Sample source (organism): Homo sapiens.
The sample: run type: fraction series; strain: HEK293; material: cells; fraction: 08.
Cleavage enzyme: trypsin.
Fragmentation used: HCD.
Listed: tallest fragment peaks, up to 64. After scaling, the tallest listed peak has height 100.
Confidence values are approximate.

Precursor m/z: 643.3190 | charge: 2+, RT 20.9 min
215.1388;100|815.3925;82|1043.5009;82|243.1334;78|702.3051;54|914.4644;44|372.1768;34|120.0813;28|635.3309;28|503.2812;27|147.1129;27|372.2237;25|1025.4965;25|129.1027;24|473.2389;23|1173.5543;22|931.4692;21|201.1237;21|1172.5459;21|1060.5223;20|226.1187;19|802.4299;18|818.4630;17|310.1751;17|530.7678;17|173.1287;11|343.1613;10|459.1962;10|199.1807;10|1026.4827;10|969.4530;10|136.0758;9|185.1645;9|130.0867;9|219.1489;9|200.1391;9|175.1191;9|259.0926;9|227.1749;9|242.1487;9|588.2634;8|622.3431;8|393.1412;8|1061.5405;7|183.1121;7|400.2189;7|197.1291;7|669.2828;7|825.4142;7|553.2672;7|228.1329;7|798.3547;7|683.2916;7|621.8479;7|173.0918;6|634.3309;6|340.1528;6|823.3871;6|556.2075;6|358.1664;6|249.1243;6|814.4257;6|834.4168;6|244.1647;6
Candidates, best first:
* LQ(deam)EVLNDYYK	99%
Mods: deamidation on Q2
Molecular formula: C59H88N12O20
Calculated monoisotopic mass: 1284.6238 Da
Error: -0.3 ppm
Bonds covered: 9 of 9
Protein: Protein LTV1 homolog (LTV1, Q96GA3)
Location: 294-303
Species: Homo sapiens
Order not shown by the fragments: none
Fragment ions: y1 at 147.1129, y2 at 310.1751, y3 at 473.2389, y4 at 588.2634, y5 at 702.3051, y6 at 815.3925, y7 at 914.4644, y8 at 1043.5009, y9 at 1172.5459, b2 at 243.1334, b3 at 372.1768, y1-H2O at 129.1027, y1-NH3 at 130.0867, y8-H2O at 1025.4965, y8-NH3 at 1026.4827, a2 at 215.1388, internal-LN-CO at 200.1391, internal-LN at 228.1329, internal-Q(deam)E at 259.0926, internal-LND at 343.1613, internal-NDY at 393.1412, immonium Y at 136.0758, y9 13C at 1173.5543